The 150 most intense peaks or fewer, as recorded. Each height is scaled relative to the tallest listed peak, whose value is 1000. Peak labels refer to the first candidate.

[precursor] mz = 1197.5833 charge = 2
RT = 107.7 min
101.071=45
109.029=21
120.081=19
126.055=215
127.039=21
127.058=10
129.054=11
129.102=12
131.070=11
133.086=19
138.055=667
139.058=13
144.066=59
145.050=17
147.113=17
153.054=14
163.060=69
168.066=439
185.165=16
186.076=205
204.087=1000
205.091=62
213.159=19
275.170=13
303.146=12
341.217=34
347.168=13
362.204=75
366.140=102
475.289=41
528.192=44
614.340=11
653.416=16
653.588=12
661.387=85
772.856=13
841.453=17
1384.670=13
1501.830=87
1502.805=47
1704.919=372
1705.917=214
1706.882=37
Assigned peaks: 147.113 [y1], 275.170 [y2], 362.204 [y3], 475.289 [y4], 661.387 [y6], 213.159 [b2], 341.217 [b3], 614.340 [b5], 841.453 [b7], 129.102 [y1-H2O], 185.165 [a2], 138.055 [ox HexNAc fragment], 144.066 [ox HexNAc fragment], 168.066 [ox HexNAc-2H2O], 186.076 [ox HexNAc-H2O], 204.087 [ox HexNAc], 366.140 [ox HexHexNAc], 528.192 [ox Hex2HexNAc], 1501.830 [Y0], 1704.919 [Y1], 101.071 [imm. Q], 139.058 [ox HexNAc fragment iso1], 205.091 [ox HexNAc iso1], 1705.917 [Y1 iso1]
Proposed peptide: VLQC[+57.0215]LN[+892.3172]ISVLSQK (prob. 0.90)
PTMs: carbamidomethylation on C4 and an N-glycan of composition HexNAc2Hex3 on N6
Bond coverage: 8 of 12
Protein's organism: Homo sapiens
Observed mass: 2393.152 Da
Order not shown by the fragments: V1-L2, C4-L5, N6-I7, S8-V9

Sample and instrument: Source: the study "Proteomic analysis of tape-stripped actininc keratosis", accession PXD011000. In terms of species, the sample is from Homo sapiens. Sample conditions: material: skin stratum corneum (tape strip); clinical group: normal skin. Cleaved with trypsin. Instrument and fragmentation method: Q Exactive, HCD.